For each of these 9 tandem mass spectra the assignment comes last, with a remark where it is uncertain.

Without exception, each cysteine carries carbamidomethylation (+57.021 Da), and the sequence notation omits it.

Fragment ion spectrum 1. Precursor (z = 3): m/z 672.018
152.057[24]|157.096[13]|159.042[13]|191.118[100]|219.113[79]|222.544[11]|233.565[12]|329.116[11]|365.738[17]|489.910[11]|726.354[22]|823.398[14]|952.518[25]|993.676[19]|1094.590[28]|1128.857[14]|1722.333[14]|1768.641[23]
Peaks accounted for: 191.118 = a2, 219.113 = b2, 1094.590 = y10, 952.518 = y8, 726.354 = y6
Proposed peptide: AFLSSIDWAALLVDEAHR
Match probability: 60%

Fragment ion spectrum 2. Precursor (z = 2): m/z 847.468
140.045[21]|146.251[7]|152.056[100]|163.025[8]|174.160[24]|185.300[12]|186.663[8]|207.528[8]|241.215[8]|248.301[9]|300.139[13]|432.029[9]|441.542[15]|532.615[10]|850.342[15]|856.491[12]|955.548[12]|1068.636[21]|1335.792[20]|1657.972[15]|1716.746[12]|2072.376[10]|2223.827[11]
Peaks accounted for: 1068.636 = y10, 1335.792 = y13, 955.548 = y9, 856.491 = y8
Proposed peptide: TPCPGILVVSPEGVLR
Match probability: 90%
Mods: only the fixed ones | Order not fixed by the main ion series: T1-C3, P4-I6, V9-R16

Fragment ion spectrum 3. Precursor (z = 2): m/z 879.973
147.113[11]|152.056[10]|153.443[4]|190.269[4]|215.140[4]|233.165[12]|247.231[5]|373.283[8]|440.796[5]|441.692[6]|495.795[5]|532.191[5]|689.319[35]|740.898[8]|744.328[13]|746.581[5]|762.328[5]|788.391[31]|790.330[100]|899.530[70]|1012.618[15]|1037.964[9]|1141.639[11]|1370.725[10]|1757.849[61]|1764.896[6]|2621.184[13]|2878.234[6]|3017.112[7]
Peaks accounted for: 899.530 = y8, 1012.618 = y9, 233.165 = a2, 147.113 = y1, 1370.725 = y12, 373.283 = y3, 740.898 = y13-18^2
Proposed peptide: LFQNDEIGNLNQLLK
Match probability: 90%
Mods: none | Order not fixed by the main ion series: L1-Q3, N4-E6, G8-Q12

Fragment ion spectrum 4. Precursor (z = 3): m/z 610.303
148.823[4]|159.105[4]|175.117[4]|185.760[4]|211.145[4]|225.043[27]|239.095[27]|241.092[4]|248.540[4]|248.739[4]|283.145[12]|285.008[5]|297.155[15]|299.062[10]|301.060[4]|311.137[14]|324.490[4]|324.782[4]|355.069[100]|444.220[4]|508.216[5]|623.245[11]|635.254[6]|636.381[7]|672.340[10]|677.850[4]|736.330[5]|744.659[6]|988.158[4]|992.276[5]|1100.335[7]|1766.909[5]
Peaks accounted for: 311.137 = b2, 283.145 = a2, 623.245 = y5, 736.330 = y6, 508.216 = y4, 444.220 = y4-64, 175.117 = y1
Proposed peptide: YFYPLPAQIIDGM(+15.99)ER
Match probability: 90%
Mods: oxidation on M13 | Order not fixed by the main ion series: Y1-F2, Y3-I9, G12-E14

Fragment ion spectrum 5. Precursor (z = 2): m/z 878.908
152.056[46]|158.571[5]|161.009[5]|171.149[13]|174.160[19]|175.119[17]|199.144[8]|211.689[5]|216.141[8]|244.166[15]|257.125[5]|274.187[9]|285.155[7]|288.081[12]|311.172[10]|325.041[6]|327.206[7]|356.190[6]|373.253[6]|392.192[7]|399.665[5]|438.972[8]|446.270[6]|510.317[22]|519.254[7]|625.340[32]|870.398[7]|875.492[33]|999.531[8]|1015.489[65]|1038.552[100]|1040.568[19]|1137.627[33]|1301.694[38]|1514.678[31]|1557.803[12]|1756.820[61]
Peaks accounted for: 625.340 = y5, 510.317 = y4, 175.119 = y1, 274.187 = y2, 999.531 = y8, 870.398 = prec-17^2, 373.253 = y3
Proposed peptide: (-17.03)-QMESGNQNFIDHVVR
Match probability: 90%
Mods: cyclisation to pyroglutamate on the N-terminus | Order not fixed by the main ion series: Q1-Q7, N8-I10

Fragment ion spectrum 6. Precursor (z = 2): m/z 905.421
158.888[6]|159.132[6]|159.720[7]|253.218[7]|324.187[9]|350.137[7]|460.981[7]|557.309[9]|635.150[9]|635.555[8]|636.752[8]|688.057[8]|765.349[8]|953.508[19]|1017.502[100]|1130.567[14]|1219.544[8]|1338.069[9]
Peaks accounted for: 1017.502 = y9, 953.508 = y9-64, 1130.567 = y10
Proposed peptide: SASSAM(+15.99)ELPNEM(+15.99)AQALK
Match probability: 60%

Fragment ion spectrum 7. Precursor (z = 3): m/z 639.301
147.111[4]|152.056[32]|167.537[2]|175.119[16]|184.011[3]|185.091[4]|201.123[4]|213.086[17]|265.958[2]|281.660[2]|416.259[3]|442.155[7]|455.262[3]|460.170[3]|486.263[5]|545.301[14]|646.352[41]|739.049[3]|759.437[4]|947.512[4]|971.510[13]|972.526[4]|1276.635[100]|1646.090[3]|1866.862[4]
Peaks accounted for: 646.352 = y5, 213.086 = b2-18, 175.119 = y1, 545.301 = y4, 971.510 = y8, 442.155 = b4-18, 486.263 = y8^2, 759.437 = y6, 460.170 = b4, 416.259 = y3
Proposed peptide: ETNDIQEDPDITEQLR
Match probability: 90%
Mods: none | Order not fixed by the main ion series: E1-D4, I5-D8, P9-D10, Q14-L15

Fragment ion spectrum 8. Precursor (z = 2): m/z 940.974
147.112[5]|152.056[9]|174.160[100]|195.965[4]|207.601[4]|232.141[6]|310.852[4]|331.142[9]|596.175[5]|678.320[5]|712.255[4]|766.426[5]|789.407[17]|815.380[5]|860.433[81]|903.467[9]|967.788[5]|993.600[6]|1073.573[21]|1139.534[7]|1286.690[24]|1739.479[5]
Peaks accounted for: 1286.690 = y13, 1073.573 = y10, 331.142 = b3, 903.467 = y8, 147.112 = y1
Proposed peptide: VACTYGGVGISEQIADLK
Match probability: 90%
Mods: only the fixed ones | Order not fixed by the main ion series: V1-C3, T4-Y5, G6-V8, G9-I10, S11-L17

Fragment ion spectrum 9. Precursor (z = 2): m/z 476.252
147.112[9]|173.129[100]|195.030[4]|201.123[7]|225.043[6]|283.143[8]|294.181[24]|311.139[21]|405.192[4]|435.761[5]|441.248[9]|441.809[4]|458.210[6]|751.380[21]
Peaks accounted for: 173.129 = a2, 294.181 = y2, 751.380 = y5, 311.139 = internal-FY, 147.112 = y1, 441.248 = y3, 283.143 = internal-FY-28, 201.123 = b2
Proposed peptide: SIFYFFK
Match probability: 95%
Mods: none | Order not fixed by the main ion series: S1-I2, F3-Y4

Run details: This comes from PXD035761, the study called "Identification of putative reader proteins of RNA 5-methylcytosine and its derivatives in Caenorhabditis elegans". The sample originates from Caenorhabditis elegans. Protease for the digest: trypsin. Measured on Q Exactive. The peak lists were processed by MaxQuant, which moves fragments of known charge to their 1+ m/z.